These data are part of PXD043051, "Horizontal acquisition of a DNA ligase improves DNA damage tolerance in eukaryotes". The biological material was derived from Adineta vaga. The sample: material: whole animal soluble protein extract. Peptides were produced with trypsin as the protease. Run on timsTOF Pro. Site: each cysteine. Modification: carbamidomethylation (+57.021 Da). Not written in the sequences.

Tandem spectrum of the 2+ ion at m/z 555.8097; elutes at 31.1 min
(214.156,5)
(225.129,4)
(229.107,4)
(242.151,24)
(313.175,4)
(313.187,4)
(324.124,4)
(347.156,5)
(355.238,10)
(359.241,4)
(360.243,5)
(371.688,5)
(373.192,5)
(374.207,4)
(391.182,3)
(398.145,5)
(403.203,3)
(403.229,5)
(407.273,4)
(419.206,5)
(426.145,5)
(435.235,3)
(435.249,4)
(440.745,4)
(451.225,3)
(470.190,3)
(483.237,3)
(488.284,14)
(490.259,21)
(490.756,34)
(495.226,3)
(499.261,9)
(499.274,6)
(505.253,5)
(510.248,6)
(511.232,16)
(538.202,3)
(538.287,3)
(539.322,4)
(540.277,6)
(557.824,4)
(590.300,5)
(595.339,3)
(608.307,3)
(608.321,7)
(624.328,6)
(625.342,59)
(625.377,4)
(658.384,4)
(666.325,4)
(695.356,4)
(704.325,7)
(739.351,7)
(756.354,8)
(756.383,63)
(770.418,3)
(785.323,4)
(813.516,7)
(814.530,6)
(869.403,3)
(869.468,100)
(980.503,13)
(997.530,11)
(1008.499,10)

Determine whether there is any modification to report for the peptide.
No modification to report.

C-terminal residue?
Arginine [R].

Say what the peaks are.
y3 359.241; y4 488.284; y5 625.342; y5²⁺ 313.175; y6 756.383; y7 869.468; y7²⁺ 435.235; y8 997.530; b2 242.151; b3 355.238; y5-NH3 608.321; y6-NH3 739.351; y8-NH3 980.503; y8-H2O²⁺ 490.259; y8-NH3²⁺ 490.756; a2 214.156; internal QLM 373.192; internal QLMH 510.248; internal LMHE 511.232

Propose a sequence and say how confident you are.
IQLMHEIAR (almost certain, 99%)